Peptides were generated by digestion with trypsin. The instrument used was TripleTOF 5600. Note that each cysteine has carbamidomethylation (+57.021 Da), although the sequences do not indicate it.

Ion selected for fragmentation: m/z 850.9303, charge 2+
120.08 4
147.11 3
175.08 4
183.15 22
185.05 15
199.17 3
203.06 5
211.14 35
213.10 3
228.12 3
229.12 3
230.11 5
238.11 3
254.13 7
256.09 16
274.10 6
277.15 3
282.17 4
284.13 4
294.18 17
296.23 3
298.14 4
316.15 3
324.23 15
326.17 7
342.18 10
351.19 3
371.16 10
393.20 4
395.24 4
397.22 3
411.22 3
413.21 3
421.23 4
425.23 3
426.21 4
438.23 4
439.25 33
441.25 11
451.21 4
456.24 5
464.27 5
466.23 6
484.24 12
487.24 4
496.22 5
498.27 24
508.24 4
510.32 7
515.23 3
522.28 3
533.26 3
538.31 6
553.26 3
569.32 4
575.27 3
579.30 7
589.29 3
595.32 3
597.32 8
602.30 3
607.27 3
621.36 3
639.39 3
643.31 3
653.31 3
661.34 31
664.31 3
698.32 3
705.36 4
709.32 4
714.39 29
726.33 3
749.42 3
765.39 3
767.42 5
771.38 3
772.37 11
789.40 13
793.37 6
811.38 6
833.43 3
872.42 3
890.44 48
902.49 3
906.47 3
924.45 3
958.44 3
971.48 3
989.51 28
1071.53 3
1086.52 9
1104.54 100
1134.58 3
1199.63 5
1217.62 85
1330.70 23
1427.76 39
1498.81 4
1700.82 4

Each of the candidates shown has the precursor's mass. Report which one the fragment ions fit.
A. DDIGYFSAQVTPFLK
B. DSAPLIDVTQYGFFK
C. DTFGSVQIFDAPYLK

Answer: B (DSAPLIDVTQYGFFK). The number of matched b and y ions is 1 for A, 18 for B and 1 for C.

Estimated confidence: 99%
Peak assignments: y2 294.18 | y3 441.25 | y4 498.27 | y5 661.34 | y6 789.40 | y7 890.44 | y8 989.51 | y9 1104.54 | y10 1217.62 | y11 1330.70 | y12 1427.76 | y12^2+ 714.39 | y13 1498.81 | b2 203.06 | b3 274.10 | b4 371.16 | b5 484.24 | b6 597.32 | y6-17 772.37 | y7-18 872.42 | y9-18 1086.52 | y10-18 1199.63 | y12-18^2+ 705.36 | b2-18 185.05 | b3-18 256.09 | b5-18 466.23 | int ID 229.12 | int TQ 230.11 | int DVT-18 298.14 | int DVT 316.15 | int PLI 324.23 | int PLID 439.25 | F immonium 120.08